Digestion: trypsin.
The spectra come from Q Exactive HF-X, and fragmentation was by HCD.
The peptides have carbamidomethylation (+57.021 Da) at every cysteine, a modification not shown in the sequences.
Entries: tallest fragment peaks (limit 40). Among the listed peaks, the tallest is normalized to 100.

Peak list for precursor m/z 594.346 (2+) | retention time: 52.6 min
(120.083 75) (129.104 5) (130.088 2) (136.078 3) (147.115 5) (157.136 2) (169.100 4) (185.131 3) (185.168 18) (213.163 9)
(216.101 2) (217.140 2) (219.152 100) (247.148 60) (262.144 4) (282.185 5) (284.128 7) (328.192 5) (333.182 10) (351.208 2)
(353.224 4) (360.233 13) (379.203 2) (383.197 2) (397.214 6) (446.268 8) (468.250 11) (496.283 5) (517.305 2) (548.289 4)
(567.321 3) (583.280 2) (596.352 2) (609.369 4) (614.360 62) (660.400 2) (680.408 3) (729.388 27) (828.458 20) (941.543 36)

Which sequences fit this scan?
FVLVDPALADK
Est. probability: 0.99

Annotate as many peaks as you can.
y1 +K 147.115
y2 +D 262.144
y3 +A 333.182
y4 +L 446.268
y5 +A 517.305
y6 +P 614.360
y7 +D 729.388
y8 +V 828.458
y9 +L 941.543
b2 +FV 247.148
b3 +L 360.233
y1-H2O 129.104
y1-NH3 130.088
y6-H2O 596.352
a2 219.152
internal AL-CO 157.136
internal PA 169.100
internal AL 185.131
internal VL-CO 185.168
internal VL 213.163
internal PAL 282.185
internal DPA 284.128
internal LVD 328.192
internal PALA 353.224
internal VDPA 383.197
internal DPAL 397.214
internal PALAD 468.250
immonium F 120.083

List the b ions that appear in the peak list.
b2 and b3.

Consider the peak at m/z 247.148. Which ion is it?
The signal at m/z 247.148 is annotated b2: the first 2 residues (FV), charge 1+.

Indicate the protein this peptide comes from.
PTS trehalose transporter subunit IIBC (CKN69_02425, A0A2R8A4Q4, Carnobacterium divergens), residues 33 to 43; number of other genes with the same peptide: 1.